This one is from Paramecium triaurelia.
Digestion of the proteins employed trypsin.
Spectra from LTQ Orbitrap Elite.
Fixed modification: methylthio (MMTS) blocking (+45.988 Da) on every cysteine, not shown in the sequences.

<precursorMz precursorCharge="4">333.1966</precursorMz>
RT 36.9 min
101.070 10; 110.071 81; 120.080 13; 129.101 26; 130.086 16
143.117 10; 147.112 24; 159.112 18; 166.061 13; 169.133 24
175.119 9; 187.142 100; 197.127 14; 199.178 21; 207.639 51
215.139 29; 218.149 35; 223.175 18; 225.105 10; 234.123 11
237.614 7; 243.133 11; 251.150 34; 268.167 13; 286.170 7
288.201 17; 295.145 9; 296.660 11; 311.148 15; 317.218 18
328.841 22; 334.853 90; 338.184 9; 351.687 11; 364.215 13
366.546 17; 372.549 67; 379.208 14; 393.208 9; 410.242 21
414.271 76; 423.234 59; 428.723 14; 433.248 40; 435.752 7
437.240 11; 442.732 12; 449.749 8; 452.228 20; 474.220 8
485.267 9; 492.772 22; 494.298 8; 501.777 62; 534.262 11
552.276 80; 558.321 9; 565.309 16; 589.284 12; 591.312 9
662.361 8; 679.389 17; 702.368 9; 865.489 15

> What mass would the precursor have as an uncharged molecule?
The value is 1328.757 Da, the product of (m/z − 1.00728) and 4.

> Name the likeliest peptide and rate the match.
TILHSVQHPAVK - near certain

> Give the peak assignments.
101.070 immonium Q | 110.071 immonium H | 129.101 y1-H2O | 130.086 y1-NH3 | 147.112 y1 | 159.112 y3 2+ | 187.142 a2 | 197.127 b2-H2O | 207.639 y4 2+ | 215.139 b2 | 251.150 internal LH | 268.167 internal PAV | 317.218 y3 | 334.853 y9 3+ | 338.184 internal LHS | 372.549 y10 3+ | 410.242 y11 3+ | 414.271 y4 | 433.248 y8 2+ | 449.749 b8-H2O 2+ | 452.228 internal HSVQ | 492.772 y9-H2O 2+ | 501.777 y9 2+ | 558.321 y10 2+ | 662.361 y6-NH3 | 679.389 y6 | 865.489 y8

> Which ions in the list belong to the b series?
b2.

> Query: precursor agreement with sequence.
+0.6 ppm, based on a calculated m/z of 333.1964.